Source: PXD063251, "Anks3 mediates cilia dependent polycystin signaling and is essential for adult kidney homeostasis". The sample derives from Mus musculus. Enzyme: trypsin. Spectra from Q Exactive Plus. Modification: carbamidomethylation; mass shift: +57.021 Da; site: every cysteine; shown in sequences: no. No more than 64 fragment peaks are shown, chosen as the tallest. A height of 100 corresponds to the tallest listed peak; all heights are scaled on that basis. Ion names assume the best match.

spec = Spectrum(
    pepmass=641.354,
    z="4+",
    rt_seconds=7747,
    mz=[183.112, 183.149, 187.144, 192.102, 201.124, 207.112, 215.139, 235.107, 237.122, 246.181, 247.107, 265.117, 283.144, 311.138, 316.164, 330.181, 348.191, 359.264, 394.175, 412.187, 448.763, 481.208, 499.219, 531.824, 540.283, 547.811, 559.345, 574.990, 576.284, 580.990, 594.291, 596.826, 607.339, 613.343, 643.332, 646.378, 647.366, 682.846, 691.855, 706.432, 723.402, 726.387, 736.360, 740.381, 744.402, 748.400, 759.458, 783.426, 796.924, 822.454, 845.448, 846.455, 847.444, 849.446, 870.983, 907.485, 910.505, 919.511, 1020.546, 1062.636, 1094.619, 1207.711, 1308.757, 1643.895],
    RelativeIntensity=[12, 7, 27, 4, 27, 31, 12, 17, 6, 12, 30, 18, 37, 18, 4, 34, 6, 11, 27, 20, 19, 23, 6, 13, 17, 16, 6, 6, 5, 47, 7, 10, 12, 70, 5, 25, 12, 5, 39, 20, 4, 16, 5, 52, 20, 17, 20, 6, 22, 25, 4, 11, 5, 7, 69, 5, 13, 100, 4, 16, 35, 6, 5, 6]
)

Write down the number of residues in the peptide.
It contains 23 residues.

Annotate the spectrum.
246.18 y2 +VK; 359.26 y3 +I; 559.35 y5 +AE; 646.38 y6 +S; 759.46 y7 +L; 448.76 y8++ +H; 1094.62 y10 +PT; 547.81 y10++; 1207.71 y11 +L; 1308.76 y12 +T; 723.40 y13++ +H; 1643.90 y15 +PT; 870.98 y16++ +P; 580.99 y16+++; 919.51 y17++ +P; 613.34 y17+++; 201.12 b2 +IS; 348.19 b3 +F; 783.43 b14++; 910.51 y17-H2O++; 183.11 b2-H2O; 330.18 b3-H2O; 594.29 b5-H2O; 187.14 internal-TL-CO; 207.11 internal-SF-CO; 215.14 internal-TL; 235.11 internal-SF; 237.12 internal-YT-CO; 247.11 internal-YT-H2O; 265.12 internal-YT; 283.14 internal-FY-CO; 311.14 internal-FY; 394.18 internal-FYT-H2O; 412.19 internal-FYT; 499.22 internal-SFYT

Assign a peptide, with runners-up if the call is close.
{"ISFYTLPPPTHTLPTHLSAEIVK": "99%"}